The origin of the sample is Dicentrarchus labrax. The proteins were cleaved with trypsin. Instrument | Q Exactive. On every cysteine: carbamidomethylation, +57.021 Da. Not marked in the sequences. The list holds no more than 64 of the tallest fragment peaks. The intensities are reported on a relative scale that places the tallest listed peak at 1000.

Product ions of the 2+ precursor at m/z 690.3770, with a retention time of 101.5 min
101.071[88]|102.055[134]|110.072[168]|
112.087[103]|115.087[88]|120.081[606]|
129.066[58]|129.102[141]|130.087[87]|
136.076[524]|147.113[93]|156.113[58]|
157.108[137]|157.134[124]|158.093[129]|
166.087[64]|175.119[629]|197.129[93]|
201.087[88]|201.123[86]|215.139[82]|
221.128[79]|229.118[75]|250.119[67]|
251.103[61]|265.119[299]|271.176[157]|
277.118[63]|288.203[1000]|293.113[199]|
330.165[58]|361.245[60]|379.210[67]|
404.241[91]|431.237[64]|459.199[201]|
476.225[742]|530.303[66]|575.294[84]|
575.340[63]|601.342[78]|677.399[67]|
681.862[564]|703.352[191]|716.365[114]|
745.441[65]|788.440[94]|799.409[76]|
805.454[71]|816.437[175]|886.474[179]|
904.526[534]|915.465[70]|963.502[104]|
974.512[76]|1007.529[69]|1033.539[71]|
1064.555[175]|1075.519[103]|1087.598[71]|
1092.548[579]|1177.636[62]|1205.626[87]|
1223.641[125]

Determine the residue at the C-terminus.
Arginine, i.e. R.

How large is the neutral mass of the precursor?
A neutral mass of 1378.739 Da follows from (m/z − 1.00728) × 2.

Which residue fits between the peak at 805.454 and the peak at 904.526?
Peak-to-peak difference 99.072; matches valine (V), residue mass 99.068.

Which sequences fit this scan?
* RGFDVQLFEIR (confident, 99%)

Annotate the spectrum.
288.203 y2, 476.225 b4, 175.119 y1, 120.081 immonium F, 1092.548 b9, 681.862 precursor-NH3^2, 904.526 y7, 459.199 b4-NH3, 703.352 b6, 816.437 b7, 1064.555 a9, 271.176 y2-NH3, 157.108 y1-H2O, 102.055 immonium E, 158.093 y1-NH3, 1223.641 y10, 963.502 b8, 112.087 immonium R-NH3, 1075.519 b9-NH3, 788.440 a7, 101.071 immonium Q, 1205.626 b10, 575.294 b5, 799.409 b7-NH3, 805.454 y6, 677.399 y5, 277.118 internal FE, 1177.636 a10

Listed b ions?
b4, b5, b6, b7, b8, b9 and b10.

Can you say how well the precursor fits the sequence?
By calculation the m/z is 690.3751, which means an error of +2.7 ppm.

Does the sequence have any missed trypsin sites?
1; cleavage was missed after R1.